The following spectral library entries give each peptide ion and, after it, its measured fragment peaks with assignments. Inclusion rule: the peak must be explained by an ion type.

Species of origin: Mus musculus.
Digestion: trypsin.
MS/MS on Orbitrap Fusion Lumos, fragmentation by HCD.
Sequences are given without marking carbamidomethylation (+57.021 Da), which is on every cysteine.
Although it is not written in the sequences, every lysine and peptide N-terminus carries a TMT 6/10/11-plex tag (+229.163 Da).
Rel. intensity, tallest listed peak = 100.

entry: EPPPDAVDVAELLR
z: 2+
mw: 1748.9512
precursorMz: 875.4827
x: [175.119, 230.170, 331.218, 359.213, 401.287, 456.266, 595.273, 599.328, 647.854, 696.380, 700.435, 765.398, 815.461, 985.567, 1050.531, 1100.594, 1197.647, 1294.699, 1391.752]
y: [21, 55, 38, 47, 7, 13, 8, 11, 46, 11, 45, 6, 16, 45, 8, 14, 53, 26, 100]
assignment: ["y(1)", "intact tag", "a(1)", "b(1)", "y(3)", "b(2)", "PPDAVD internal", "y(11)^2", "y(12)^2", "y(13)^2", "y(6)", "b(5)", "y(7)", "y(9)", "b(8)", "y(10)", "y(11)", "y(12)", "y(13)"]
Probability correct: 99%

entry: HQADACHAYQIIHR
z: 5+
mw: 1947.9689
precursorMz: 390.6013
x: [133.043, 136.076, 175.119, 184.118, 230.170, 248.148, 294.168, 295.152, 312.178, 332.667, 339.235, 341.180, 350.498, 367.229, 369.135, 376.698, 425.262, 456.714, 495.288, 525.243, 538.346, 649.379, 666.405, 681.352, 752.389, 884.424, 895.393, 912.419]
y: [22, 76, 100, 21, 64, 36, 16, 29, 99, 25, 32, 45, 17, 96, 16, 18, 66, 14, 18, 28, 27, 18, 16, 42, 42, 14, 16, 54]
assignment: ["imm C(cam)", "imm Y", "y(1)", "b(1)^2", "intact tag", "b(2)^2", "y(2)-H2O", "y(2)-NH3", "y(2)", "b(4)-NH3^2", "a(1)", "b(4)^2", "b(7)^3", "b(1)", "ACH internal", "b(5)^2", "y(3)", "b(6)^2", "b(2)", "b(7)^2", "y(4)", "y(5)-NH3", "y(5)", "b(4)", "b(5)", "a(6)", "b(6)-NH3", "b(6)"]
Probability correct: 99%

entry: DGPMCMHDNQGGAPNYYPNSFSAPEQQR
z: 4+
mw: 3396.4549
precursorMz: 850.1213
x: [136.076, 184.108, 212.103, 281.125, 299.135, 345.198, 375.167, 431.237, 587.239, 630.312, 640.306, 644.261, 657.332, 708.290, 728.369, 736.800, 756.799, 765.311, 790.343, 792.318, 800.829, 815.401, 893.388, 897.866, 906.377, 921.383, 962.470, 987.909, 1049.501, 1058.443, 1163.544, 1173.469, 1243.574, 1260.597, 1600.650]
y: [68, 8, 50, 8, 14, 14, 19, 12, 20, 11, 15, 22, 63, 28, 25, 24, 26, 83, 21, 16, 84, 59, 11, 9, 39, 29, 29, 10, 33, 14, 22, 19, 17, 100, 11]
assignment: ["imm Y", "PN-CO internal", "PN internal", "PNS-H2O internal", "PNS internal", "b(1)", "PNY internal", "y(3)", "b(8)^2", "b(4)", "y(5)-NH3", "b(9)^2", "y(5)", "b(10)^2", "y(6)", "b(11)^2", "b(12)-NH3^2", "b(12)^2", "b(5)", "b(13)-NH3^2", "b(13)^2", "y(7)", "a(6)", "b(15)-NH3^2", "b(15)^2", "b(6)", "y(8)", "b(16)^2", "y(9)", "b(7)", "y(10)", "b(8)", "y(11)-NH3", "y(11)", "b(13)"]
Probability correct: 99%

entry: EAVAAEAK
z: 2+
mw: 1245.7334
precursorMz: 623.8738
x: [230.170, 331.218, 359.213, 376.276, 402.255, 430.250, 447.313, 501.323, 529.318, 572.361, 576.355, 600.356, 614.869, 643.397, 647.392, 671.393, 718.429, 772.440, 800.435, 817.497, 871.471, 888.534]
y: [87, 29, 78, 41, 18, 87, 62, 24, 85, 6, 39, 68, 14, 8, 59, 49, 100, 12, 82, 46, 32, 65]
assignment: ["intact tag", "a(1)", "b(1)", "y(1)", "a(2)", "b(2)", "y(2)", "a(3)", "b(3)", "a(4)", "y(3)", "b(4)", "prec-H2O^2", "a(5)", "y(4)", "b(5)", "y(5)", "a(6)", "b(6)", "y(6)", "b(7)", "y(7)"]
Probability correct: 99%

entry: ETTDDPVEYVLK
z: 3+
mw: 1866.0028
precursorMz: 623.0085
x: [136.076, 169.133, 197.128, 230.170, 326.171, 359.213, 376.276, 460.260, 489.360, 588.428, 676.335, 751.491, 773.351, 791.361, 880.533, 888.414, 959.487, 987.482, 1116.524]
y: [34, 5, 3, 15, 5, 3, 31, 3, 49, 16, 16, 12, 7, 100, 10, 7, 4, 10, 20]
assignment: ["imm Y", "PV-CO internal", "PV internal", "intact tag", "PVE internal", "b(1)", "y(1)", "b(2)", "y(2)", "y(3)", "b(4)", "y(4)", "b(5)-H2O", "b(5)", "y(5)", "b(6)", "a(7)", "b(7)", "b(8)"]
Probability correct: 99%